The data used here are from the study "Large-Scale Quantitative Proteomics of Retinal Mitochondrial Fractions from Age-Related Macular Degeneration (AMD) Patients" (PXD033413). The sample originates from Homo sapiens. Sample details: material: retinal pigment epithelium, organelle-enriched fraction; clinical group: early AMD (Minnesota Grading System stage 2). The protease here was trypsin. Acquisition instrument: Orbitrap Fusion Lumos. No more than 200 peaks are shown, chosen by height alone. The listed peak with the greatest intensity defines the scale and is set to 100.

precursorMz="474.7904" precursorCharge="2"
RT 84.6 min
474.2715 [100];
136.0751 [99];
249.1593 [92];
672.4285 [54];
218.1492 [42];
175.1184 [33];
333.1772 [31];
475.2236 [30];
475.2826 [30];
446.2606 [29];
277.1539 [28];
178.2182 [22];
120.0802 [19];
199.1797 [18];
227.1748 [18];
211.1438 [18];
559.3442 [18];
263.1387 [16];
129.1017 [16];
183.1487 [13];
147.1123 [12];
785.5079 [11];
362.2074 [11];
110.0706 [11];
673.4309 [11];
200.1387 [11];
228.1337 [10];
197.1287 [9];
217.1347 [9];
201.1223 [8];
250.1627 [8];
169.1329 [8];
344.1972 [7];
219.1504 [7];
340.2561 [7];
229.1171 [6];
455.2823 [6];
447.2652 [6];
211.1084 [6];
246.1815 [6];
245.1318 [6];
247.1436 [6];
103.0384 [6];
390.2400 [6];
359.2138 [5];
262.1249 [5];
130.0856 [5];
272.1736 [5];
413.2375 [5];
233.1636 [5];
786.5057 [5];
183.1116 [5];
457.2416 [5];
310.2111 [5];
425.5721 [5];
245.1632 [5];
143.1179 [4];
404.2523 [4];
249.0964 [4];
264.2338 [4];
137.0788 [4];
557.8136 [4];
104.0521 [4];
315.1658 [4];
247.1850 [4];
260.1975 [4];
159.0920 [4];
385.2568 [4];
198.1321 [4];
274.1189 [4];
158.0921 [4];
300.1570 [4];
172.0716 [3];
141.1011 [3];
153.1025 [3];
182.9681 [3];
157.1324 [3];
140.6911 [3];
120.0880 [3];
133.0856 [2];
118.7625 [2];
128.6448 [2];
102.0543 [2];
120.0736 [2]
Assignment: LYLIGELK
Probability correct: 0.95
Not ruled out: none close
Modified residues: none
Calculated mass: 947.5692 Da
Share of listed intensity explained: 37%
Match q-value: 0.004
Protein's organism: Homo sapiens
Precursor neutral mass: 947.566 Da
Order taken from the database: L1-Y2, G5-E6
Fragment ions:
136.0751 → immonium Y
249.1593 → a2
672.4285 → y6
446.2606 → y4
277.1539 → b2
559.3442 → y5
129.1017 → y1-H2O
147.1123 → y1
673.4309 → y6 isotope
250.1627 → a2 isotope
447.2652 → y4 isotope
390.2400 → b3
130.0856 → y1-NH3
413.2375 → internal LIGE
137.0788 → immonium Y isotope
260.1975 → y2
300.1570 → internal IGE
102.0543 → immonium E